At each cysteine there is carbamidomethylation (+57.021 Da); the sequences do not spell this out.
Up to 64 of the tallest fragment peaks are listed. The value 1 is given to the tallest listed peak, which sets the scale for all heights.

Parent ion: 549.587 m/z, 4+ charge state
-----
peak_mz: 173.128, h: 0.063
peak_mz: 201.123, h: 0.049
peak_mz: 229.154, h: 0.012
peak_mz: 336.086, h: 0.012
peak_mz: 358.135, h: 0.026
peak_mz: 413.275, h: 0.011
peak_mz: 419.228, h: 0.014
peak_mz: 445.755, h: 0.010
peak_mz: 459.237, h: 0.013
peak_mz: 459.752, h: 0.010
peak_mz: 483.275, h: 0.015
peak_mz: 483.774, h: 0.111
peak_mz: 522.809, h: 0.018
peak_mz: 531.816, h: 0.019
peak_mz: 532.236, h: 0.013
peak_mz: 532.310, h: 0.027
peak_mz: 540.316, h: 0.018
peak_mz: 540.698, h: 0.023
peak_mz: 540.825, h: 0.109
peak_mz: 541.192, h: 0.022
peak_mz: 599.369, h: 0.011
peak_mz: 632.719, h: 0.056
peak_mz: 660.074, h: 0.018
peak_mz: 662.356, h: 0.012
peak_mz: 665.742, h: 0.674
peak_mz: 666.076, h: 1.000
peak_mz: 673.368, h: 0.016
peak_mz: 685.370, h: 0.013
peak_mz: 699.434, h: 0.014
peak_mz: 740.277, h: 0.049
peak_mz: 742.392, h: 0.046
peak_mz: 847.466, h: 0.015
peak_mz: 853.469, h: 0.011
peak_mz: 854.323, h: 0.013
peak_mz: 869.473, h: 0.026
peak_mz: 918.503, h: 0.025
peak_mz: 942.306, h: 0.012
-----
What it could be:
1. TVVTRPPGAIATGKIVNILKF | 60%
2. anything else | 40%
Peak assignments:
-----
peak_mz: 173.128, h: 0.063, id: a2
peak_mz: 201.123, h: 0.049, id: b2
peak_mz: 229.154, h: 0.012, id: unassigned
peak_mz: 336.086, h: 0.012, id: unassigned
peak_mz: 358.135, h: 0.026, id: unassigned
peak_mz: 413.275, h: 0.011, id: unassigned
peak_mz: 419.228, h: 0.014, id: unassigned
peak_mz: 445.755, h: 0.010, id: unassigned
peak_mz: 459.237, h: 0.013, id: unassigned
peak_mz: 459.752, h: 0.010, id: unassigned
peak_mz: 483.275, h: 0.015, id: unassigned
peak_mz: 483.774, h: 0.111, id: unassigned
peak_mz: 522.809, h: 0.018, id: unassigned
peak_mz: 531.816, h: 0.019, id: unassigned
peak_mz: 532.236, h: 0.013, id: unassigned
peak_mz: 532.310, h: 0.027, id: b11²⁺
peak_mz: 540.316, h: 0.018, id: b5-NH3
peak_mz: 540.698, h: 0.023, id: unassigned
peak_mz: 540.825, h: 0.109, id: unassigned
peak_mz: 541.192, h: 0.022, id: unassigned
peak_mz: 599.369, h: 0.011, id: unassigned
peak_mz: 632.719, h: 0.056, id: y18³⁺
peak_mz: 660.074, h: 0.018, id: unassigned
peak_mz: 662.356, h: 0.012, id: unassigned
peak_mz: 665.742, h: 0.674, id: y19³⁺
peak_mz: 666.076, h: 1.000, id: y19³⁺+i
peak_mz: 673.368, h: 0.016, id: unassigned
peak_mz: 685.370, h: 0.013, id: unassigned
peak_mz: 699.434, h: 0.014, id: unassigned
peak_mz: 740.277, h: 0.049, id: unassigned
peak_mz: 742.392, h: 0.046, id: unassigned
peak_mz: 847.466, h: 0.015, id: unassigned
peak_mz: 853.469, h: 0.011, id: unassigned
peak_mz: 854.323, h: 0.013, id: unassigned
peak_mz: 869.473, h: 0.026, id: unassigned
peak_mz: 918.503, h: 0.025, id: unassigned
peak_mz: 942.306, h: 0.012, id: unassigned
-----

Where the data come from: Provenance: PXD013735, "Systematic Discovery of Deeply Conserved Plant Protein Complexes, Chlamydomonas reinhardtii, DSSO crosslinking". The specimen is from Chlamydomonas reinhardtii. The sample: run type: fraction series; strain: UTEX 90; material: whole-cell native extract; treatment: DSSO crosslinking (0.5 mM, 1 hour); extract: size exclusion chromatography fraction of native extract; fraction: SEC fraction 15. The sample was digested using chymotrypsin. Instrument: Orbitrap Fusion Lumos (fragmentation by CID).